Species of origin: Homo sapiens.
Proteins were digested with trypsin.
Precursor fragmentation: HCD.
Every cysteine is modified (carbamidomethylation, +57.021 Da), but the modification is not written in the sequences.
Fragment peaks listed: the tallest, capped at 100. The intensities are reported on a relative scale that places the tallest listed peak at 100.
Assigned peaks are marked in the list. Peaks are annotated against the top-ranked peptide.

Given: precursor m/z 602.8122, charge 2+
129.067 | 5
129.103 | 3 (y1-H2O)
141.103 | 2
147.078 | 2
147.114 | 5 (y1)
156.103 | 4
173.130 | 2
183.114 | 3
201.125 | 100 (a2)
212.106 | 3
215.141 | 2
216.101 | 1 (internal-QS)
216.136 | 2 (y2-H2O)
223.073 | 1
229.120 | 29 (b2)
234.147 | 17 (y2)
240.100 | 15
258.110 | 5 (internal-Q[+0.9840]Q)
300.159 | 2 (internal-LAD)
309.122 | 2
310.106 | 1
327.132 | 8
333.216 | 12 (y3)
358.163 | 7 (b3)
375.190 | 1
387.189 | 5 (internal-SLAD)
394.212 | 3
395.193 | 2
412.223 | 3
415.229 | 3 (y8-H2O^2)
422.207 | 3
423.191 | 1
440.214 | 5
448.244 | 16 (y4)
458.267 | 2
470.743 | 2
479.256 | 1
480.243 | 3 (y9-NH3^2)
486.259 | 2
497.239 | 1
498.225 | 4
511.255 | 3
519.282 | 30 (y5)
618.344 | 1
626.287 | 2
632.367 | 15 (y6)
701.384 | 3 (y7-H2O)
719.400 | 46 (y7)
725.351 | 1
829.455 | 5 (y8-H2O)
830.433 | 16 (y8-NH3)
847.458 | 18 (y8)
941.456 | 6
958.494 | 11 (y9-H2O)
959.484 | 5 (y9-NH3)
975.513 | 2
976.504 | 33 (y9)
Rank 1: DIQ[+0.9840]QSLADVSK (prob. 0.99)
Chemical formula: C50H85N13O21; Intensity explained: 81%; Cleavages seen: 9 of 10; Species: Homo sapiens; Neutral mass: 1203.610 Da; Order not fixed by the main ion series: D1-I2